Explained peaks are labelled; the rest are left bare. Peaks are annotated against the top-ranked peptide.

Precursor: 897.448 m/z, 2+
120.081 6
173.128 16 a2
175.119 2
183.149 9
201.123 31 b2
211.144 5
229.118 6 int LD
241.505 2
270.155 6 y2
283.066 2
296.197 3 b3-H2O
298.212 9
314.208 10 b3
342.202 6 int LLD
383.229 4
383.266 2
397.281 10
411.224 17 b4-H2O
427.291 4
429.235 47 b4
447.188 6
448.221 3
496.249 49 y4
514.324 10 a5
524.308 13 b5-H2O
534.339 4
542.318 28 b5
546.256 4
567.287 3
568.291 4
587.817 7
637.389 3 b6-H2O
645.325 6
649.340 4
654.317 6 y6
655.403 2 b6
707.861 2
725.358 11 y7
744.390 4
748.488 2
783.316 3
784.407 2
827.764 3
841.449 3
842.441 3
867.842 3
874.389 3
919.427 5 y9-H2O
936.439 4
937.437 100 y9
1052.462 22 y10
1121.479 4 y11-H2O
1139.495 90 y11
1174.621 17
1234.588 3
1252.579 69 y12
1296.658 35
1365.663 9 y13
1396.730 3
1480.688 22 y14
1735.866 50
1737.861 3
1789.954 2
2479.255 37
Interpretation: SLLDIISDPDAGTPEDK[+8.0142]
Probability: 99%
Share of listed intensity explained: 68%; Cleavages seen: 11 of 16; Protein's organism: Homo sapiens; Neutral mass: 1792.881 Da; Residues whose order the peaks leave open: S1-L2, P9-D10, G12-T13, P14-E15, D16-K17

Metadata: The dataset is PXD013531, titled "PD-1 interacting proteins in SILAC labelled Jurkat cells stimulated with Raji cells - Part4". Organism(s): Homo sapiens. Sample details: strain: Jurkat T cells with heavy-labelled Raji B cells; material: PD-1-OST affinity-purified complexes from cell lysate; extract: Strep-Tactin affinity purification. The enzyme used for digestion was trypsin. Measured on Orbitrap Fusion Lumos. Fragment m/z values are singly charged equivalents where a charge could be assigned, and as recorded otherwise.